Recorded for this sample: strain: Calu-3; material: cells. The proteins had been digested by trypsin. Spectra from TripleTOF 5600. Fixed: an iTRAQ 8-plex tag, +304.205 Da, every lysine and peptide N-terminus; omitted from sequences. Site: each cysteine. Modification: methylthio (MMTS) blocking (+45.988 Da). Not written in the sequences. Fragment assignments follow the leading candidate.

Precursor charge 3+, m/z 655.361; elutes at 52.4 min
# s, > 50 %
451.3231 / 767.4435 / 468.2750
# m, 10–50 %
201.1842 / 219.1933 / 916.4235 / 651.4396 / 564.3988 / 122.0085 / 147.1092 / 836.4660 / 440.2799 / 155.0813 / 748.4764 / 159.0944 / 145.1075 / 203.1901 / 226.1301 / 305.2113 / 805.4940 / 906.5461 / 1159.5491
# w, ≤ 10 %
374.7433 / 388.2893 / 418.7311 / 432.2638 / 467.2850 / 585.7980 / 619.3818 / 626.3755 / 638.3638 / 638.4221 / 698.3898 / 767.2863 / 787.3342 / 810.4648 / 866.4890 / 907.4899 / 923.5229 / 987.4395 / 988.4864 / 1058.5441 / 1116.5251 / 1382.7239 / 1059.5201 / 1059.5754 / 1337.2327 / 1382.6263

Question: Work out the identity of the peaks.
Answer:
m/z 451.32: y1 +K
m/z 564.40: y2 +I
m/z 651.44: y3 +S
m/z 748.48: y4 +P
m/z 374.74: y4++
m/z 805.49: y5 +G
m/z 906.55: y6 +T
m/z 468.28: b1 +Y
m/z 767.44: b3 +WL
m/z 916.42: b4 +C
m/z 1159.55: b7 +AAT
m/z 1382.63: b10-H2O
m/z 440.28: a1
m/z 155.08: internal-GP
m/z 159.09: imm W
m/z 305.21: whole tag

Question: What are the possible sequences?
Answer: YWLCAATGPSIK
Assignment confidence: 99%

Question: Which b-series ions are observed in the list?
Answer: b1, b3, b4 and b7.

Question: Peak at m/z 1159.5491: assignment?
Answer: The ion b7 gives the peak at m/z 1159.5491; it corresponds to the first 7 residues (YWLCAAT), charge 1+.

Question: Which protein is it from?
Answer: Small ribosomal subunit protein RACK1 (RACK1, P63244), residues 246 to 257.